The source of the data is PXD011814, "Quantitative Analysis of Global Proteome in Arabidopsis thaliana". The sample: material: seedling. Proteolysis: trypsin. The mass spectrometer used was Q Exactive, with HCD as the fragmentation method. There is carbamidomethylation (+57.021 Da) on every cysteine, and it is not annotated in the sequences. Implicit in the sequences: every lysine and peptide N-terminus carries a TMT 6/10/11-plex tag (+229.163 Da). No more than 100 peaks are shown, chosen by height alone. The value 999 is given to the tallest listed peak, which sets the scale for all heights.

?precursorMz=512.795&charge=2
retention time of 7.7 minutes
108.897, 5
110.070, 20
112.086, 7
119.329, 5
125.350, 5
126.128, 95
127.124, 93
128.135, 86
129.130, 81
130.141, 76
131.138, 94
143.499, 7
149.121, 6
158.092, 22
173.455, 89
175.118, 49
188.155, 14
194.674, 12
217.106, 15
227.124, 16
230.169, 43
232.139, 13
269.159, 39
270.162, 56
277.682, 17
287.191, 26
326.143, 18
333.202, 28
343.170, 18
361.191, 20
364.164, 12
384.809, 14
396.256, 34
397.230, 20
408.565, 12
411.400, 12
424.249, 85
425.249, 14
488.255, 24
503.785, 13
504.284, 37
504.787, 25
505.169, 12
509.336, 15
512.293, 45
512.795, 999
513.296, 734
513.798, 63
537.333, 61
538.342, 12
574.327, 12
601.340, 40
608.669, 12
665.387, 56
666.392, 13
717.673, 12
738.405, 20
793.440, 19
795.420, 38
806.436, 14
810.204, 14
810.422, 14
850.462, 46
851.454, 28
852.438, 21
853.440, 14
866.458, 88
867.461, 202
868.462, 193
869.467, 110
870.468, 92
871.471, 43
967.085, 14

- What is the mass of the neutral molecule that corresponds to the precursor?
  1023.575 Da = 2 × (m/z − 1.00728).

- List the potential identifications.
    GHLQQGR, 99%

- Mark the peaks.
  y1	175.12
y2	232.14
y4	488.26
y5	601.34
y6	738.41
b1	287.19
b2	424.25
b3	537.33
b4	665.39
b4++	333.20
b5	793.44
b5++	397.23
b6	850.46
y1-NH3	158.09
y3-NH3	343.17
y6-NH3++	361.19
a2	396.26
a3	509.34
p-H2O++	503.79
p-NH3++	504.28
p++	512.80
imm H	110.07
imm R-NH3	112.09
tag ion	230.17
reporter	126.13
reporter	127.12
reporter	128.14
reporter	129.13
reporter	130.14
reporter	131.14
b2 iso1	425.25
p-NH3++ iso1	504.79
p++ iso1	513.30
p++ iso2	513.80
b4 iso1	666.39